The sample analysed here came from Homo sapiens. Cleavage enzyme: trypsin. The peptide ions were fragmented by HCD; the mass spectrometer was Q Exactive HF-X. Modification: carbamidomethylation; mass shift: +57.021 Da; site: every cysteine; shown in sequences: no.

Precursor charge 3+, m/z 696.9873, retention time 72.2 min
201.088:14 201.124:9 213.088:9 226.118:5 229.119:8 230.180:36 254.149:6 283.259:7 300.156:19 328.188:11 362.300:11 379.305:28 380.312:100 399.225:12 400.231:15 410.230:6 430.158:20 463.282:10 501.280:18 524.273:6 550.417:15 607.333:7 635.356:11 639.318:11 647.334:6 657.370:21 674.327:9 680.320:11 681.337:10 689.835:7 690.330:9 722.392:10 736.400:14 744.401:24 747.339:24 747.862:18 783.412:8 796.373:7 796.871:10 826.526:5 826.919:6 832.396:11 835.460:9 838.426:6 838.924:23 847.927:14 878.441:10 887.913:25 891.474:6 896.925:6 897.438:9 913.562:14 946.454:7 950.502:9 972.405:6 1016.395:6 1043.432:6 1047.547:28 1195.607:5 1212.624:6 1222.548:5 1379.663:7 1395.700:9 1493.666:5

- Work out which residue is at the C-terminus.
  K (lysine).

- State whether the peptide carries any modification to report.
  Yes. To be listed: phosphorylation on S7, phosphorylation on S9, a SILAC label on K17 and a SILAC label on K18.

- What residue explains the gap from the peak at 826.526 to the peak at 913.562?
  With a residue mass of 87.032, serine (S) matches the gap of 87.036.

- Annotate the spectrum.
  [(283.259, "y2"), (380.312, "y3"), (550.417, "y5"), (826.526, "y7"), (913.562, "y8"), (328.188, "b3"), (399.225, "b4"), (362.300, "y3-H2O"), (1493.666, "y13-H3PO4"), (747.339, "y13-H3PO4²⁺"), (796.871, "y14-H3PO4²⁺"), (832.396, "y15-H3PO4²⁺"), (896.925, "y16-H3PO4²⁺"), (946.454, "y17-H3PO4²⁺"), (300.156, "int. VEA")]

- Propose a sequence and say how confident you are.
    VVEAVNS(+79.97)DS(+79.97)DSEFGIPK(+4.03)K(+4.03) (0.98)

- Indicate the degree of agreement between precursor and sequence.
  By calculation the m/z is 696.9841, which means an error of +4.6 ppm.

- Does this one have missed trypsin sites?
  Missed cleavages: none.

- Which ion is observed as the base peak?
  The ion y3 accounts for m/z 380.312: the last 3 residues (PKK), charge 1+.